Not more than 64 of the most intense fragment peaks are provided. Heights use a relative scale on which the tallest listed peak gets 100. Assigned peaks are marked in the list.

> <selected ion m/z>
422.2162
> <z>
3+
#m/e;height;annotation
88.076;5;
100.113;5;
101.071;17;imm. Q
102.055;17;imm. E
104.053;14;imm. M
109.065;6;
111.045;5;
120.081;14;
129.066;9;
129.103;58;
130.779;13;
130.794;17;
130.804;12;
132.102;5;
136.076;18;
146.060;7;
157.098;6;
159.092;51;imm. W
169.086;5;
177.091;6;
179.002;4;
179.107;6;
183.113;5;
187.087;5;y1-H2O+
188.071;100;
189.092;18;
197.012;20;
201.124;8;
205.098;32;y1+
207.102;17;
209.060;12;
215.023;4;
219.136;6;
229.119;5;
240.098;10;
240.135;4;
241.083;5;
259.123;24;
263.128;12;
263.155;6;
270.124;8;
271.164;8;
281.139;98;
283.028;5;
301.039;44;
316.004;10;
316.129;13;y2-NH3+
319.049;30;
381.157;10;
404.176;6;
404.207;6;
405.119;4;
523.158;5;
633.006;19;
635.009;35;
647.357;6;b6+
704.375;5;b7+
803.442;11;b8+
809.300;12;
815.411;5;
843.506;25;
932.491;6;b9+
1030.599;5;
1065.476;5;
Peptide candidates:
  KSKAMTGVEQW [high]
Chemical formula: C55H89N15O17S; Calculated monoisotopic mass: 1263.6282 Da; Error: -1.1 ppm; Share of listed intensity explained: 18%; Cleavages seen: 5 of 10; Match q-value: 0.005; Source protein: T-complex protein 1 subunit gamma (CCT3, P49368); Neutral mass: 1263.627 Da; Stretches of unproven order: K1-T6

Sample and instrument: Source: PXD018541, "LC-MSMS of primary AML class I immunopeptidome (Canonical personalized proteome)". This sample is of Homo sapiens origin. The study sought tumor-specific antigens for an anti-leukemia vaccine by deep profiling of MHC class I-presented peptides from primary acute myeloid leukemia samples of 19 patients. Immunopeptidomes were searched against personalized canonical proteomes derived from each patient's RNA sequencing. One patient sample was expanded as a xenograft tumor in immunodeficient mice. Conditions of this sample: material: leukemic blasts; clinical group: acute myeloid leukemia; extract: MHC class I peptides. Digestion enzyme: none used. Spectra from Q Exactive HF.